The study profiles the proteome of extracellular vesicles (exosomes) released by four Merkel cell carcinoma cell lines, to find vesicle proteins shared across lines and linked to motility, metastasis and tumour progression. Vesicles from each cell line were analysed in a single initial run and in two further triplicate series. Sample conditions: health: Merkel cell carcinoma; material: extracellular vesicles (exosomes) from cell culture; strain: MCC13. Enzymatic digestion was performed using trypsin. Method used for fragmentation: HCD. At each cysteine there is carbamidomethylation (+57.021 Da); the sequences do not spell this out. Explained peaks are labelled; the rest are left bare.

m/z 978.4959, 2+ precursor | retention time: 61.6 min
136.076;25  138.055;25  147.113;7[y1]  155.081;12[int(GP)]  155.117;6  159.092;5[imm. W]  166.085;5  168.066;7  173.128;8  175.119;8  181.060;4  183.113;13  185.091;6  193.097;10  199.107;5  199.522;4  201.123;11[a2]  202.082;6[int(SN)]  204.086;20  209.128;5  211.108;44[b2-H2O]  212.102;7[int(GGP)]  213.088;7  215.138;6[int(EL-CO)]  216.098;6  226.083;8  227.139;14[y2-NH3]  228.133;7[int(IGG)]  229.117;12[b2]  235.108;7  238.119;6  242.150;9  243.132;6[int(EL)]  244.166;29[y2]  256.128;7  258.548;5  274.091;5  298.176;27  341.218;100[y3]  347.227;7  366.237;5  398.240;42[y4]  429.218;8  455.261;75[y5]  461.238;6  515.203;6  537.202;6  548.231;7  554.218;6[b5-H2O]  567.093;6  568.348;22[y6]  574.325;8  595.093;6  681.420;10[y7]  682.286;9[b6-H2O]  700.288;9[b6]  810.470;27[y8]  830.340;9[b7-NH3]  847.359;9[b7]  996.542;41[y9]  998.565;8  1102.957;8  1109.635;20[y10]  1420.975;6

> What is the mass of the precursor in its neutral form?
1954.977 Da, the result of (m/z minus 1.00728) times 2.

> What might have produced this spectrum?
[+42.0106]-VSNDNQFLWELIGGPPK
Assignment confidence: 99%
Could also be: n/a

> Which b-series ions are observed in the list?
b2, b6 and b7.